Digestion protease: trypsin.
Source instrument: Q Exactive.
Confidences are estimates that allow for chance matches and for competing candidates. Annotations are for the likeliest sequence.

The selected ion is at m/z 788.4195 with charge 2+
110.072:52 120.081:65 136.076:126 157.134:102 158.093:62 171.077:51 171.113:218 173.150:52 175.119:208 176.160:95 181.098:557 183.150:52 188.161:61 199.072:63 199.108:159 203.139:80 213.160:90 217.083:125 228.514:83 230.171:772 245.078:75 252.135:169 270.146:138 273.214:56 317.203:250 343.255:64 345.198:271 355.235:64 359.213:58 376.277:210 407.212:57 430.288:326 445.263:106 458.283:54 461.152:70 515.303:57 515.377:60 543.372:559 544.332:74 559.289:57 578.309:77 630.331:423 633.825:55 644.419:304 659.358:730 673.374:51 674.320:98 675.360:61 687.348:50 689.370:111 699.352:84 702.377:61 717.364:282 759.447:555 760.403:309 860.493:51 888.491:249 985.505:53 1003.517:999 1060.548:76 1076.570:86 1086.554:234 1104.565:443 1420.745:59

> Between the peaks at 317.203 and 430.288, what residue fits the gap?
The observed gap, 113.085, agrees with the residue mass of leucine or isoleucine (L/I), 113.084.

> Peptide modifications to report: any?
Yes. The peptide carries the following: a TMT 6/10/11-plex tag on the N-terminus.

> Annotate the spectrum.
m/z 203.139: y2 +IA
m/z 317.203: b1 +[+229.1629]-S
m/z 430.288: b2 +L
m/z 543.372: b3 +I
m/z 644.419: b4 +T
m/z 759.447: b5 +D
m/z 888.491: b6 +E
m/z 1003.517: b7 +D
m/z 1104.565: b8 +T
m/z 985.505: b7-H2O
m/z 1086.554: b8-H2O
m/z 515.377: a3
m/z 860.493: a6
m/z 1076.570: a8
m/z 252.135: internal PTA-H2O
m/z 270.146: internal PTA
m/z 461.152: internal TDED
m/z 230.171: intact tag

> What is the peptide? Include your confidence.
[+229.1629]-SLITDEDTPTAIA - confident

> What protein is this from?
DNA-binding protein RAP1 (RAP1, P11938), residues 479 to 491.